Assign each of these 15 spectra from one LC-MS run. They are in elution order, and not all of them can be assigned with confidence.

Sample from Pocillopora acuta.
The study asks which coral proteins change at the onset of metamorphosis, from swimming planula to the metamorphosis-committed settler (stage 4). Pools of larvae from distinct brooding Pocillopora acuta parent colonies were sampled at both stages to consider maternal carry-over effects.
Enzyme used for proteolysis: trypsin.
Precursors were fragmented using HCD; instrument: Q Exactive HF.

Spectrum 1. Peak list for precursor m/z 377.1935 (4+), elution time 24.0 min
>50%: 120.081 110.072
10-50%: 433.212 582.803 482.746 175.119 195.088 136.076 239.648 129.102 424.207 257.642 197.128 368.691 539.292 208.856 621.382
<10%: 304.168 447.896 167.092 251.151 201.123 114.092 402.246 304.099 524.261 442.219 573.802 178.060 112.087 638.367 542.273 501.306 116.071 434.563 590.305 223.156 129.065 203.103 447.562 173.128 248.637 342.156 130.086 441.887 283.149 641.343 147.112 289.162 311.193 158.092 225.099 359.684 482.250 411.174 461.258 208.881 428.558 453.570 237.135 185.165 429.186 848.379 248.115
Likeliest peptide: FGHSLVQ[Deamidated]EEFRR
ID confidence: very high, 99%
Bond coverage: 10 of 11
Peak annotations:
imm. F: 120.081
imm. H: 110.072
y6(2+): 433.212
y9(2+): 582.803
y7(2+): 482.746
y1: 175.119
int(GH): 195.088
y3(2+): 239.648
y6-H2O(2+): 424.207
y5(2+): 368.691
y8(2+): 539.292
y4(2+): 304.168
int(GH-CO): 167.092
int(SL): 201.123
b5-H2O: 524.261
y9-H2O(2+): 573.802
imm. R-NH3: 112.087
b5: 542.273
y10(3+): 434.563
y4-NH3: 590.305
int(SL-CO): 173.128
b3: 342.156
b6: 641.343
y1-NH3: 158.092
int(HS): 225.099
y5-H2O(2+): 359.684
b4-H2O: 411.174
y3-NH3: 461.258
y11(3+): 453.570
b4: 429.186
y6-NH3: 848.379

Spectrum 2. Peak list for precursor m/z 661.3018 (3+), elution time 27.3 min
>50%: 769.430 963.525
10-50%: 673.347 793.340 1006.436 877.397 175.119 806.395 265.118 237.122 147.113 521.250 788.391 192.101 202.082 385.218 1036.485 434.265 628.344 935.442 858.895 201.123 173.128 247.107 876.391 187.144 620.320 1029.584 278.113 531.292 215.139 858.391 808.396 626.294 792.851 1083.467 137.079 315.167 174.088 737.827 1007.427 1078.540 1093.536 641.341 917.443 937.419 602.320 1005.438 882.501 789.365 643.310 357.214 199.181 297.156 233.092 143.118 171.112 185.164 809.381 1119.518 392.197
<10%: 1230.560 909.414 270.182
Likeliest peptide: YTIQDEGHTEWVSC[Carbamidomethyl]VR with an M+2 precursor
ID confidence: high, 90%
Alternatives: YTIQ[Deamidated]DEGHTEWVSC[Carbamidomethyl]VR with an M+1 precursor (very low, 10%)
Bond coverage: 9 of 15
Peak annotations, taking the likeliest candidate:
y13-NH3(2+): 793.340
y1: 175.119
y6: 806.395
b2: 265.118
a2: 237.122
y4: 521.250
y6-H2O: 788.391
y8: 1036.485
y7: 935.442
y14(2+) iso1: 858.895
b2-H2O: 247.107
y5: 620.320
y14(2+): 858.391
y13-H2O(2+): 792.851
y12(2+): 737.827
y7-H2O: 917.443
y6-NH3: 789.365
y10: 1230.560

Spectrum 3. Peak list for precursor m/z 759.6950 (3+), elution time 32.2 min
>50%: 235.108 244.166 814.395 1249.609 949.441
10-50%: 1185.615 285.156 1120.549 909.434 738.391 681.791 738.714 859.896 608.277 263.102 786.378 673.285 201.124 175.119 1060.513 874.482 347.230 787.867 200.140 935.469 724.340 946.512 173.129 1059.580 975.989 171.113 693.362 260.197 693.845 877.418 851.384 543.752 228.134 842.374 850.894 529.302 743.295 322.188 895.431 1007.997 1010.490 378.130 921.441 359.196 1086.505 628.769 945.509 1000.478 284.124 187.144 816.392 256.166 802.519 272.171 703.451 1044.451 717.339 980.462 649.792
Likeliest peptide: not identified

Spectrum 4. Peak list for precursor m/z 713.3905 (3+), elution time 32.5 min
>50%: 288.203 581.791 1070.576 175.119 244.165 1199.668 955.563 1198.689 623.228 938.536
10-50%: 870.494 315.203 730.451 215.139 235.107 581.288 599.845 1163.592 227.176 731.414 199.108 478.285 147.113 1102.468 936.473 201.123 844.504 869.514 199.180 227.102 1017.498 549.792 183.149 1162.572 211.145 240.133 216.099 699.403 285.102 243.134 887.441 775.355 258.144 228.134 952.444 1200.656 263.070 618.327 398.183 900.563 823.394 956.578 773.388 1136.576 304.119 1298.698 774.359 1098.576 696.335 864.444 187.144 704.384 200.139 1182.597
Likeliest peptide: M[Oxidation]HLGVSVVVEDPEKLEAIR with an M+1 precursor
ID confidence: low, 50%
Peak annotations:
y2: 288.203
y9: 1070.576
y1: 175.119
y8: 955.563
y8-NH3: 938.536
y16(2+): 870.494
y8(2+): 478.285
b2: 285.102
b3: 398.183
y11: 1298.698
b11: 1182.597

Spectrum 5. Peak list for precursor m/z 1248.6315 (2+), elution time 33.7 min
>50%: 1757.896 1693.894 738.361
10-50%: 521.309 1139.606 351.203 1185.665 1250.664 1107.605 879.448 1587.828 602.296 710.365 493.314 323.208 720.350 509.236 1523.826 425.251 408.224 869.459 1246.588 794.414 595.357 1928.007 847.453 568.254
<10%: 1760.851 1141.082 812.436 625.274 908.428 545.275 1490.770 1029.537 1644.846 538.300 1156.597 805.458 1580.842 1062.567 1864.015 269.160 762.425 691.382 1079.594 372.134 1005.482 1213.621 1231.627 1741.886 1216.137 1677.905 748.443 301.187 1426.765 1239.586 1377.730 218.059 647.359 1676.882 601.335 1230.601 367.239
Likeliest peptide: SPRNGEIPGVDYVFLSLEEFAR with an M+1 precursor
ID confidence: very low, 25%
Alternatives: SPRN[Deamidated]GEIPGVDYVFLSLEEFAR (very low, 5%)
Peak annotations, taking the likeliest candidate:
y13: 1587.828
y13(2+): 794.414
b15: 1644.846
y15: 1741.886

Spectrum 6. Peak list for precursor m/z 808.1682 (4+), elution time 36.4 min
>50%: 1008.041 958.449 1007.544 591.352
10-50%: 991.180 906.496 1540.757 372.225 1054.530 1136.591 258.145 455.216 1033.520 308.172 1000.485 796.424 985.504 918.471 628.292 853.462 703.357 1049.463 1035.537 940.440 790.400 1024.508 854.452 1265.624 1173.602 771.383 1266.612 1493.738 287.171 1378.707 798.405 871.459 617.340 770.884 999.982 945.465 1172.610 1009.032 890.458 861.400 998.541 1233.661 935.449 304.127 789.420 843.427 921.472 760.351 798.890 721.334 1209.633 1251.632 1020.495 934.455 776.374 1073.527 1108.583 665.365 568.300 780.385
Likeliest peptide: TGVPTSENVSKDPPVKVDLETEVSEPFSLK with an M+1 precursor
ID confidence: moderate, 80%
Alternatives: TGVPTSEN[Deamidated]VSKDPPVKVDLETEVSEPFSLK (very low, 5%)
Peak annotations, taking the likeliest candidate:
y18(2+) iso1: 1008.041
y18(2+): 1007.544
y5: 591.352
y27(3+): 991.180
y8: 906.496
y10: 1136.591
b3: 258.145
int(PTSENV): 628.292
y6-NH3: 703.357
y9: 1035.537
y7-NH3: 790.400
y11: 1265.624
y13: 1493.738
y5-H2O(2+): 287.171
y12: 1378.707
y21(2+): 1172.610
y18-H2O(2+): 998.541
y7-H2O: 789.420

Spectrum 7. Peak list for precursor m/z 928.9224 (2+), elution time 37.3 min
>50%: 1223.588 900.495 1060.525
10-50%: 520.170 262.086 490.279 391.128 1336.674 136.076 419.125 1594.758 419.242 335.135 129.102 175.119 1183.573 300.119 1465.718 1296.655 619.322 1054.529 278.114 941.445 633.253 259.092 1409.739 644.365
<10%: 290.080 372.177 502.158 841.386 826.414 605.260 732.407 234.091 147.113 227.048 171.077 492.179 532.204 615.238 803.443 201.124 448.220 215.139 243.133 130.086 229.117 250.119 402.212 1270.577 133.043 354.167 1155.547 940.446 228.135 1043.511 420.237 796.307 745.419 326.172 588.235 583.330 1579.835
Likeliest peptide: TC[Carbamidomethyl]EEIYC[Carbamidomethyl]PALEAPFR with an M+1 precursor
ID confidence: very high, 99%
Bond coverage: 12 of 14
Peak annotations:
y10: 1223.588
y8: 900.495
y9: 1060.525
b4: 520.170
b2: 262.086
y4: 490.279
b3: 391.128
y11: 1336.674
imm. Y: 136.076
int(C[Carbamidomethyl]EE): 419.125
y13: 1594.758
y3: 419.242
y1: 175.119
y12: 1465.718
y5: 619.322
b5: 633.253
int(EE): 259.092
int(C[Carbamidomethyl]E): 290.080
int(EEI): 372.177
b4-H2O: 502.158
a5: 605.260
y6: 732.407
a2: 234.091
a4: 492.179
int(C[Carbamidomethyl]EEI): 532.204
y7: 803.443
int(EI-CO): 215.139
int(EI): 243.133
y3-NH3: 402.212
imm. C(cam): 133.043
int(EEI-H2O): 354.167

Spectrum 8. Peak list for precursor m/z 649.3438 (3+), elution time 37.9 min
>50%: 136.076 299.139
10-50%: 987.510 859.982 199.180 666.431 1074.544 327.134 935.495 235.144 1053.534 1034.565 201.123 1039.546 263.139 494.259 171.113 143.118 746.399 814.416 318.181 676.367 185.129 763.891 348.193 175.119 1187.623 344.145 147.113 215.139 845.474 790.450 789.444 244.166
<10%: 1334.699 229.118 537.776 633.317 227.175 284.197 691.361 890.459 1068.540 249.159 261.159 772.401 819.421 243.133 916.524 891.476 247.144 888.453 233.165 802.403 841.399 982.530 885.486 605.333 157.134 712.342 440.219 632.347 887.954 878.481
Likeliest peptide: YYIAVFLSPAQSDDKVK with an M+2 precursor
ID confidence: very high, 99%
Bond coverage: 10 of 16
Peak annotations:
imm. Y: 136.076
a2: 299.139
y9: 987.510
y10: 1074.544
b2: 327.134
y9(2+): 494.259
int(AVF): 318.181
int(YIA): 348.193
y11: 1187.623
y1: 147.113
y12: 1334.699
y10(2+): 537.776
int(IAV): 284.197
y6: 691.361
y8: 890.459
y7: 819.421
y7-NH3: 802.403
b3: 440.219

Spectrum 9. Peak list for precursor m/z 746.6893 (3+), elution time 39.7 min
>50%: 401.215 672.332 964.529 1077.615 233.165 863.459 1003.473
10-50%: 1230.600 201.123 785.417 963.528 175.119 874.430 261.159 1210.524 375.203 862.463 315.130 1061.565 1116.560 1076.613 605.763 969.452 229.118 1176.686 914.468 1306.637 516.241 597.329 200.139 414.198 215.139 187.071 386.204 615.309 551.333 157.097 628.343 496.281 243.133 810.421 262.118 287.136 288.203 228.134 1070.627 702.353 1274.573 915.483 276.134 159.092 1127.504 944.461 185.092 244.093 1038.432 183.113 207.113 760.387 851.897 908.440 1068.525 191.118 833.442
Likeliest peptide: GEYALSLDIFKDESYGEGSR with an M+2 precursor
ID confidence: moderate, 65%
Peak annotations:
y1: 175.119
b5-H2O: 516.241
b2: 187.071
y11: 1274.573
y10: 1127.504
b9-H2O: 944.461
y15(2+): 851.897
y16(2+): 908.440

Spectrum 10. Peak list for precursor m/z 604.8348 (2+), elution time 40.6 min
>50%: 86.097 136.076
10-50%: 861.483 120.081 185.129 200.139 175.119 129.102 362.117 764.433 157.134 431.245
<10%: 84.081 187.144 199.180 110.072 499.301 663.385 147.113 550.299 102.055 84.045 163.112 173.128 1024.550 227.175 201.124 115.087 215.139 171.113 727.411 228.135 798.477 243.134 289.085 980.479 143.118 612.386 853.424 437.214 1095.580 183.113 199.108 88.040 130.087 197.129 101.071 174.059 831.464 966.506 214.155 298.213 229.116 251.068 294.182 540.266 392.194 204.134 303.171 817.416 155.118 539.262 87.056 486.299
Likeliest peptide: SIFPMKSSIAK
ID confidence: very low, 25%
Alternatives: QLIDYLMVGR with an M+1 precursor (very low, 10%)
Peak annotations, taking the likeliest candidate:
imm. L/I: 86.097
y8: 861.483
imm. F: 120.081
y2-H2O: 200.139
y1-H2O: 129.102
y7: 764.433
y8(2+): 431.245
imm. K-NH3: 84.081
y1: 147.113
a2: 173.128
b2: 201.124
b2-H2O: 183.113
y1-NH3: 130.087

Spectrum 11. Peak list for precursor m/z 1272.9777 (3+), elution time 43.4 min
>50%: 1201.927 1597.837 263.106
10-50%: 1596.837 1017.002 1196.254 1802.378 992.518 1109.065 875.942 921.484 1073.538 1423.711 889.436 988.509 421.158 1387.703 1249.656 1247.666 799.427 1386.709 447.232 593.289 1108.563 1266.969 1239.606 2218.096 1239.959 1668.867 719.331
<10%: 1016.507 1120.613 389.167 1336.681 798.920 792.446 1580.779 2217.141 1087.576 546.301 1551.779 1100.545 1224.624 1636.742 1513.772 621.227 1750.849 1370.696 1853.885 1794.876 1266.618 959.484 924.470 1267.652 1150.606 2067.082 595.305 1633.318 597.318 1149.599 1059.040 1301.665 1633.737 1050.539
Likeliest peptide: VLPGGQSFEWLRPQELLDAQQSSEKAEFVVGGASR with an M+1 precursor
ID confidence: very low, 25%
Alternatives: VLPGGQSFEWLRPQ[Deamidated]ELLDAQQSSEKAEFVVGGASR (very low, 25%); VLPGGQ[Deamidated]SFEWLRPQELLDAQQSSEKAEFVVGGASR (very low, 15%)
Peak annotations, taking the likeliest candidate:
y33(3+): 1201.927
y33(2+): 1802.378
y10: 992.518
y17(2+): 875.942
y9: 921.484
y14: 1423.711
y12: 1249.656
y5: 447.232
p-NH3(3+): 1266.969
y11: 1120.613
y13: 1336.681
y8: 792.446
y28-NH3(2+): 1580.779
y6: 546.301
y15: 1551.779
y24(2+): 1301.665

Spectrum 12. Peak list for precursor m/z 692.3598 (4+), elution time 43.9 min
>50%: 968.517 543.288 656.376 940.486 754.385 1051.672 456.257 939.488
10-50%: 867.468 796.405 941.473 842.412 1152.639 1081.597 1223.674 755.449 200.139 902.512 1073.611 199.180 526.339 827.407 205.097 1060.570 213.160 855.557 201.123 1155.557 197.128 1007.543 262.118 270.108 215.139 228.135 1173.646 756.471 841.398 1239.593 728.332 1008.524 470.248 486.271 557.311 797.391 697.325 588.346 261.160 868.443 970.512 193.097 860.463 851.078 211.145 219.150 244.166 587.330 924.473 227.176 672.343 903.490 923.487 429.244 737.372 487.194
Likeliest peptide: GFGYAEFVDKESLVAALTLNNEHLK with an M+1 precursor
ID confidence: high, 90%
Bond coverage: 8 of 24
Peak annotations:
y8: 968.517
y6: 754.385
y7: 867.468
b18-NH3(2+): 941.473
y10: 1152.639
y9: 1081.597
y11: 1223.674
b2: 205.097
b3: 262.118

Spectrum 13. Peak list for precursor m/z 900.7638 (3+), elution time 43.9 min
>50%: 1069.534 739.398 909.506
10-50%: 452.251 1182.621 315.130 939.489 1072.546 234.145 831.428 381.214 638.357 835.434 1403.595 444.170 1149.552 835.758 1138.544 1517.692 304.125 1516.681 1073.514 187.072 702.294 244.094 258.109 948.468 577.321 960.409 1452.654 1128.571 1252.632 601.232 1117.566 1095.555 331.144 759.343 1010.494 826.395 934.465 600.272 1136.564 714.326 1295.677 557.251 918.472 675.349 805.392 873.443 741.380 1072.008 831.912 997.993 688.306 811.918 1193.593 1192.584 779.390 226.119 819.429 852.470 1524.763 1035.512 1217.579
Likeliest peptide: ADQELM[Oxidation]VYAHDNIIC[Carbamidomethyl]GITSVAFSK with an M+2 precursor
ID confidence: very high, 99%
Bond coverage: 18 of 23
Peak annotations:
y10: 1069.534
y7: 739.398
y9: 909.506
y4: 452.251
y11: 1182.621
b3: 315.130
y2: 234.145
y15(2+): 831.428
y3: 381.214
y6: 638.357
b12: 1403.595
b4: 444.170
b13 iso1: 1517.692
b13: 1516.681
b2: 187.072
b12(2+): 702.294
int(DQ): 244.094
int(QE): 258.109
y17(2+): 948.468
int(IC[Carbamidomethyl]G): 331.144
y12: 1295.677
b5: 557.251
y18(2+): 997.993
y21(2+): 1192.584
y8: 852.470
y14: 1524.763

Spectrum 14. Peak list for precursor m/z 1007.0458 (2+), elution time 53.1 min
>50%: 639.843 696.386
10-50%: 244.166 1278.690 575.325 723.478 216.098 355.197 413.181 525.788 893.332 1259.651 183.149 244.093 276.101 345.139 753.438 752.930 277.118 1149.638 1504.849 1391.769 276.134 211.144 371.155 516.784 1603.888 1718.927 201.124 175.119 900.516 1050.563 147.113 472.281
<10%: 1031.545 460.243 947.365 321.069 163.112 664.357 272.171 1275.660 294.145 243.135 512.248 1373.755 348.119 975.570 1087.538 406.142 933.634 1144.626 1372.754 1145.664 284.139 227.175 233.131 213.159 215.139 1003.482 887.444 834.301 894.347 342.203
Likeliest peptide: SSRPHVATTLVELLVDQF with an M+1 precursor
ID confidence: high, 90%
Bond coverage: 7 of 17
Peak annotations:
b12(2+): 639.843
b13(2+): 696.386
b12: 1278.690
b11(2+): 575.325
int(DQ-CO): 216.098
b10(2+): 525.788
int(DQ): 244.093
b14(2+) iso1: 753.438
b14(2+): 752.930
y2-NH3: 277.118
b11: 1149.638
b14: 1504.849
b13: 1391.769
y2-H2O: 276.134
b10-H2O(2+): 516.784
b16: 1718.927
b10: 1050.563
b9-H2O(2+): 460.243
b6: 664.357
y2: 294.145
int(EL): 243.135
b13-H2O: 1373.755
int(LL): 227.175
int(LV): 213.159
int(TL): 215.139
int(LVE): 342.203

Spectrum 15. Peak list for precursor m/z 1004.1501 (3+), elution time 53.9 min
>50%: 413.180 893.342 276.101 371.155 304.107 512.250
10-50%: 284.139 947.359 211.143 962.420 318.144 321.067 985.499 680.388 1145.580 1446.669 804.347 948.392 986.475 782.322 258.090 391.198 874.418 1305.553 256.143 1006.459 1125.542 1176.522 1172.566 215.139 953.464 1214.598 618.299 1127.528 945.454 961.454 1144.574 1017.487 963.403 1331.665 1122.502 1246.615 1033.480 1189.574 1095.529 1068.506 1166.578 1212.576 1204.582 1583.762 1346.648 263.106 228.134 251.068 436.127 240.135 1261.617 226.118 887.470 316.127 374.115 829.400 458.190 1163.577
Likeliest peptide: LDEC[Carbamidomethyl]LELQLFNRDAEQLEQWMATR with an M+2 precursor
ID confidence: very low, 30%
Peak annotations:
y9-H2O iso1: 1145.580
y14(2+): 874.418
y9-H2O: 1144.574
y8-NH3: 1017.487
y19(2+): 1189.574
y17(2+): 1068.506
b10: 1261.617